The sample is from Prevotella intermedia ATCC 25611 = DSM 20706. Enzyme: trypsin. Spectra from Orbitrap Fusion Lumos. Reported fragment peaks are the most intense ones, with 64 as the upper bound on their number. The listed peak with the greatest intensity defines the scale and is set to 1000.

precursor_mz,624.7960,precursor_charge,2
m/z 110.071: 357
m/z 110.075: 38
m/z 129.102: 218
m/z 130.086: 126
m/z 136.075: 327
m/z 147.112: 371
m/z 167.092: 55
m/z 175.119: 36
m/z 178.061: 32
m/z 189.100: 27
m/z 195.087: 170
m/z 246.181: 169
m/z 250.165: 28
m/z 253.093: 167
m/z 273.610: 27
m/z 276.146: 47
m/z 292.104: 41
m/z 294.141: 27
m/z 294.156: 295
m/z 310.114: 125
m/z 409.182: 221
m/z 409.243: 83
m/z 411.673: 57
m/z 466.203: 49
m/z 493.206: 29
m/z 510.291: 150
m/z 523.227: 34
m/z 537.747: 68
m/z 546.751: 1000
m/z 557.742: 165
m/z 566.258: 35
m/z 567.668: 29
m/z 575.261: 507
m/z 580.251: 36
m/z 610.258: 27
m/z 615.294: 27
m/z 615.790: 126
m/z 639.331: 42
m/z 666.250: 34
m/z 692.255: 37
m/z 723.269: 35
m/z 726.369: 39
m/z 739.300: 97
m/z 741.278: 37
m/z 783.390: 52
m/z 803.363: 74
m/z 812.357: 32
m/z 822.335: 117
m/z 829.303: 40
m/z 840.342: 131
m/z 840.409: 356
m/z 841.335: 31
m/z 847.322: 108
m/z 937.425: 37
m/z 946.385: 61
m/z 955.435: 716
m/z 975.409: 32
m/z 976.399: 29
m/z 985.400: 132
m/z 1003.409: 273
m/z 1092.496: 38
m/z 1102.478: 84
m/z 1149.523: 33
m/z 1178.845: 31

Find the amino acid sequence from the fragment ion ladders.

The precursor appears at m/z 624.7960 with charge 2+; its neutral mass is 1247.577 Da.

Reading the y ions from the C-terminus, with water plus a proton (19.018) as the start:
y1 147.112: +128.094 = K
y2 246.181: +99.069 = V
y3 409.243: +163.062 = Y
y4 510.291: +101.048 = T
y5 639.331: +129.040 = E
y6 726.369: +87.038 = S
y7 783.390: +57.021 = G
y8 840.409: +57.019 = G
y9 955.435: +115.026 = D
y10 1092.496: +137.061 = H
y11 1149.523: +57.027 = G
Mass difference, last y ion to MH+: 99.06 = V

From a start of one proton (1.007), the b ions read from the N-terminal end:
b 294.156: +293.149 = a gap (could be H + R, in either order)
b 409.182: +115.026 = D
b 466.203: +57.021 = G
b 523.227: +57.024 = G
b 610.258: +87.031 = S
b 739.300: +129.042 = E
b 840.342: +101.042 = T
b 1003.409: +163.067 = Y
b 1102.478: +99.069 = V
End of the b ladder to MH+ - H2O: 128.10 = K

The peptide in the match is VGHDGGSETYVK, at 1247.578 Da by calculation.

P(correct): 99%
Peak labels: 110.071 -> immonium H, 129.102 -> a2, 130.086 -> y1-NH3, 136.075 -> immonium Y, 147.112 -> y1, 167.092 -> internal GH-CO, 195.087 -> internal GH, 246.181 -> y2, 253.093 -> internal HD, 276.146 -> b3-H2O, 294.156 -> b3, 310.114 -> internal GHD, 409.182 -> b4, 409.243 -> y3, 411.673 -> b9-H2O^2, 466.203 -> b5, 493.206 -> b10-H2O^2, 510.291 -> y4, 523.227 -> b6, 537.747 -> y10-H2O^2, 546.751 -> y10^2, 566.258 -> y11-H2O^2, 575.261 -> y11^2, 610.258 -> b7, 615.790 -> precursor-H2O^2, 639.331 -> y5, 726.369 -> y6, 739.300 -> b8, 783.390 -> y7, 812.357 -> a9, 822.335 -> b9-H2O, 840.342 -> b9, 840.409 -> y8, 937.425 -> y9-H2O, 955.435 -> y9, 975.409 -> a10, 985.400 -> b10-H2O, 1003.409 -> b10, 1092.496 -> y10, 1102.478 -> b11, 1149.523 -> y11